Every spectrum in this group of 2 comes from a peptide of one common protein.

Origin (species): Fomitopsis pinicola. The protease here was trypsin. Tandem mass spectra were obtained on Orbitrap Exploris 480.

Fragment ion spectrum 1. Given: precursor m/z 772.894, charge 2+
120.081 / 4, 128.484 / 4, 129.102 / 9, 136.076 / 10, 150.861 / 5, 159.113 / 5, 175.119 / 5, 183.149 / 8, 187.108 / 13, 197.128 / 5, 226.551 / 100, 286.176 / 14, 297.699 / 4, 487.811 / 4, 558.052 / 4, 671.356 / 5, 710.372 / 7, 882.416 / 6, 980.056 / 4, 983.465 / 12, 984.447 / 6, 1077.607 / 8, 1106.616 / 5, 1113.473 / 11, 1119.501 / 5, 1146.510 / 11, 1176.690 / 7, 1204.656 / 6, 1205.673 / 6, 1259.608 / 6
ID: SVVLYTGDTMGFVR
Confidence: confident, 99%
Other candidates: nothing close
Fragment ions:
120.081  imm(F)
136.076  imm(Y)
159.113  a2+
175.119  y1+
187.108  b2+
286.176  b3+
710.372  y6+
882.416  y8+
983.465  y9+
1259.608  y11+

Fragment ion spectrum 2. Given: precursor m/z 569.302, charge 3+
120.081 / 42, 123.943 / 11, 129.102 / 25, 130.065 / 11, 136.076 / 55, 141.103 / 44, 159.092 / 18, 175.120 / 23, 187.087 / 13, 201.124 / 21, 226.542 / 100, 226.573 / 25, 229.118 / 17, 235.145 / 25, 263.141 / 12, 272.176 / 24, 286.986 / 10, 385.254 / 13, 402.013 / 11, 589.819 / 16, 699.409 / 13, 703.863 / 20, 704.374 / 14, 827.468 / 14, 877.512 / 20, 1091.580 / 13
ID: LWDLSTYQEGKPLR
Confidence: confident, 99%
Other candidates: nothing close
Fragment ions:
136.076  imm(Y)
159.092  imm(W)
175.120  y1+
272.176  a2+
385.254  y3+
699.409  y6+
703.863  y12++
827.468  y7+
1091.580  y9+

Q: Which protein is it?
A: Uncharacterized protein (FOMPIDRAFT_1044419, S8G707, Fomitopsis schrenkii).

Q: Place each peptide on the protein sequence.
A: LWDLSTYQEGKPLR (154-167), SVVLYTGDTMGFVR (191-204).

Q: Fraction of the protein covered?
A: 28 of 409 residues covered (7%).